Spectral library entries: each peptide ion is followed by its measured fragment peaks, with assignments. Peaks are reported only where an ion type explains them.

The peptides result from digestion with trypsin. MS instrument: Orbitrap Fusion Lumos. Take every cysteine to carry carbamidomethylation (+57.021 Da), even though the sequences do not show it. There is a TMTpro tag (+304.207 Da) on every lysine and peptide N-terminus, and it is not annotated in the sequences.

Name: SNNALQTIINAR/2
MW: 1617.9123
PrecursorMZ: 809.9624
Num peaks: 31
175.119 45 y1
246.155 10 y2
305.215 29 intact tag
343.172 26 y3-NH3
360.199 26 y3
364.251 16 a1
392.246 44 b1
456.256 15 y4-NH3
473.283 33 y4
506.290 19 b2
586.365 20 y5
620.333 35 b3
663.375 24 a4
669.399 11 y6-H2O
687.412 46 y6
691.369 70 b4
800.958 32 precursor-H2O++
801.452 100 precursor-NH3++
804.454 73 b5
815.472 47 y7
928.557 28 y8
932.515 33 b6
999.594 47 y9
1015.548 24 b7-H2O
1033.554 40 b7
1113.637 33 y10
1128.629 12 b8-H2O
1146.644 20 b8
1227.674 56 y11
1259.729 15 b9
1373.780 13 b10
ID confidence: 99%

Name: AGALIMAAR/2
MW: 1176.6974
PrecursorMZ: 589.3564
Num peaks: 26
158.092 13 y1-NH3
175.118 60 y1
229.129 14 y2-NH3
242.149 6 internal GAL
246.156 8 y2
300.166 15 y3-NH3
305.214 14 intact tag
316.169 5 internal IMA
317.193 8 y3
348.257 7 a1
355.234 6 internal GALI
376.252 23 b1
431.206 10 y4-NH3
433.273 6 b2
448.231 13 y4
476.314 5 a3
504.309 44 b3
561.314 9 y5
580.350 5 precursor-H2O++
617.393 100 b4
674.398 9 y6
702.479 5 a5
730.477 82 b5
802.457 33 y8
861.519 24 b6
932.555 16 b7
ID confidence: 99%

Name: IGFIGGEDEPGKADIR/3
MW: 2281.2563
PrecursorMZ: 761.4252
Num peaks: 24
175.119 15 y1
288.202 100 y2
305.215 14 intact tag
390.304 10 a1
418.298 23 b1
475.318 10 b2
530.824 27 y7++
594.393 7 a3
595.345 22 y8++
622.387 15 b3
707.479 6 a4
735.471 14 b4
773.446 8 internal PGKAD
774.397 7 y12++
830.943 4 y13++
932.989 13 y15++
989.527 5 b14-NH3++
998.036 36 b14++
1093.588 21 b8
1189.686 8 y8
1222.615 6 b9
1490.789 5 y11
1547.792 10 y12
1660.892 6 y13
ID confidence: 99%

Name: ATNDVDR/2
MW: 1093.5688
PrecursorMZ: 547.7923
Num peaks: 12
175.119 85 y1
273.118 22 y2-NH3
290.145 12 y2
376.252 14 b1
389.213 100 y3
477.299 9 b2
539.279 20 precursor-NH3++
591.340 18 b3
601.253 9 y5-NH3
706.370 87 b4
805.439 13 b5
920.463 30 b6
ID confidence: 99%